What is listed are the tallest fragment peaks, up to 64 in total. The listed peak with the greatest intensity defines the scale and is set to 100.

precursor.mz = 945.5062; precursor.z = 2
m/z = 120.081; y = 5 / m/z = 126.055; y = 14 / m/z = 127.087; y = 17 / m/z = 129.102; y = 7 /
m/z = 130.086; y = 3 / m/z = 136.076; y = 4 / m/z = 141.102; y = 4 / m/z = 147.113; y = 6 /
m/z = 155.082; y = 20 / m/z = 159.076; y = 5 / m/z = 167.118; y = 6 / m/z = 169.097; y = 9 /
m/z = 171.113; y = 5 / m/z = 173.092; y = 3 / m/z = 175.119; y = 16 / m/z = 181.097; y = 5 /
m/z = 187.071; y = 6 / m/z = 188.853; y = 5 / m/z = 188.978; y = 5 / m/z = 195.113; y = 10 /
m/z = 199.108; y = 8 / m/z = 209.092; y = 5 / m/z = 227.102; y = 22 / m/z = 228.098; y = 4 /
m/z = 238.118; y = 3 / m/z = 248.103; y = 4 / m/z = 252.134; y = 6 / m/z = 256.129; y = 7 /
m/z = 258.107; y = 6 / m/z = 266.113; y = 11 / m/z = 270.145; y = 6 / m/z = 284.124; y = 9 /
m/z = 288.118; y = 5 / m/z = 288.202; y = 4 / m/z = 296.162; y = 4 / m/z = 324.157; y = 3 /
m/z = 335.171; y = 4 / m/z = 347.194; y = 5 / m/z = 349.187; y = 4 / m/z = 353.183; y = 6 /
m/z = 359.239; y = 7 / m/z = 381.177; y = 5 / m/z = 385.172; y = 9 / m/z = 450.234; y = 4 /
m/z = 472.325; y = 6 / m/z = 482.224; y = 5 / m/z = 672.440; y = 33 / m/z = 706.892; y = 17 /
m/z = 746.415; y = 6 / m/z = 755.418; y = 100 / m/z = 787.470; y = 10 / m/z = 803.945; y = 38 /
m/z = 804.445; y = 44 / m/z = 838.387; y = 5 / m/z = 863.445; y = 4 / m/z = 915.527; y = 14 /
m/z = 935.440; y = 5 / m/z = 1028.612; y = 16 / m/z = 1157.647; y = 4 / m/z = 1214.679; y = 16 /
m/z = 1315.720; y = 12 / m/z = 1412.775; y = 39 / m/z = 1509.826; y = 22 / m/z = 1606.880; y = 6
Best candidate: GPEPPPTGELQDSILALR
Certainty: secure, 99%
Alternative assignments: none close
Elemental formula: C83H136N22O28
Explained intensity: 83%
Cleavages seen: 15 of 17
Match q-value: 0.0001
Peak annotations: y_1+ = 175.119; y_2+ = 288.202; y_3+ = 359.239; y_4+ = 472.325; y_6+ = 672.440; y_7+ = 787.470; y_8+ = 915.527; y_9+ = 1028.612; y_10+ = 1157.647; y_11+ = 1214.679; y_12+ = 1315.720; y_13+ = 1412.775; y_13++ = 706.892; y_14+ = 1509.826; y_14++ = 755.418; y_15+ = 1606.880; y_15++ = 803.945; b_2+ = 155.082; b_3+ = 284.124; b_4+ = 381.177; y_14-H2O++ = 746.415; b_3-H2O+ = 266.113; a_2+ = 127.087; a_3+ = 256.129; a_4+ = 353.183; int(TG) = 159.076; int(PP-CO) = 167.118; int(PT-CO) = 171.113; int(PT-H2O) = 181.097; int(GE) = 187.071; int(PP) = 195.113; int(PT) = 199.108; int(PE-H2O) = 209.092; int(PE) = 227.102; int(TGE) = 288.118; int(PPT) = 296.162; int(PEP) = 324.157; int(PTGE) = 385.172; int(PPPTG) = 450.234; int(PPTGE) = 482.224; y_15++ iso1 = 804.445

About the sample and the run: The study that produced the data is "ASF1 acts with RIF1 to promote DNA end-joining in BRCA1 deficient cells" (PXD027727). Organism(s): Homo sapiens. Experimental condition: strain: HEK293T; material: cells; genotype: overexpression of SFB-tagged ASF1B; treatment: bait: SFB-ASF1B; extract: tandem affinity purification. Proteins were cut into peptides with trypsin. Acquired on Q Exactive HF with HCD.